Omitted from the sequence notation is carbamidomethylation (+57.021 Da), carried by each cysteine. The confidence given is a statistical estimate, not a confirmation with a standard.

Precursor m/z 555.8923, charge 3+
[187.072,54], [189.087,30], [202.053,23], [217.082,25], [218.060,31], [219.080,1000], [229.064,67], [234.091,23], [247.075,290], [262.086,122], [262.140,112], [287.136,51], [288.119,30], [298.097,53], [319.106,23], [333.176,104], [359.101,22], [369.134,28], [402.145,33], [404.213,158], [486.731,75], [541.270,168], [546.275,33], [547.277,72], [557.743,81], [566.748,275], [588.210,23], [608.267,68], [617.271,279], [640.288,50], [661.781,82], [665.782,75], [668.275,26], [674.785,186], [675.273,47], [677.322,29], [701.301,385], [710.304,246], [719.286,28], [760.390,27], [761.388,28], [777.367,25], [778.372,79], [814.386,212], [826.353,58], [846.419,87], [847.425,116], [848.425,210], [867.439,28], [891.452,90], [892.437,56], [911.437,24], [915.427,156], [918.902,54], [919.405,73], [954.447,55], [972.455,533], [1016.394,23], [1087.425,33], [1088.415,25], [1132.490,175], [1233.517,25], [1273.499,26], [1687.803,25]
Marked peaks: 262.140: y2, 333.176: y3, 404.213: y4, 541.270: y5, 701.301: y6, 814.386: y7, 915.427: y8, 972.455: y9, 486.731: y9^2, 1132.490: y10, 566.748: y10^2, 617.271: y11^2, 674.785: y12^2, 710.304: y13^2, 247.075: b2, 954.447: y9-H2O, 557.743: y10-H2O^2, 608.267: y11-H2O^2, 665.782: y12-H2O^2, 229.064: b2-H2O, 219.080: a2, 187.072: int(AD), 189.087: int(DT-CO), 217.082: int(DT), 218.060: int(CG), 234.091: int(TC-CO), 262.086: int(TC), 288.119: int(ADT), 298.097: int(CH), 319.106: int(TCG), 369.134: int(CHA)
Proposed peptide: DMADTCGTICHAADK
Probability: 99%
Mods: only the fixed ones
Chemical formula: C64H104N20O26S3
Bonds covered: 12 of 14
Order not shown by the fragments: D1-M2, D14-K15

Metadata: Organism: Homo sapiens. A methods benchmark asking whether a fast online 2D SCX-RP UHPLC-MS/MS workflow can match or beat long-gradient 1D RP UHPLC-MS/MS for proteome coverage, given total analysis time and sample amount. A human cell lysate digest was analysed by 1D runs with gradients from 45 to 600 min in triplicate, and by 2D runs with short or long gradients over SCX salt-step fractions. MS/MS fragmentation: HCD.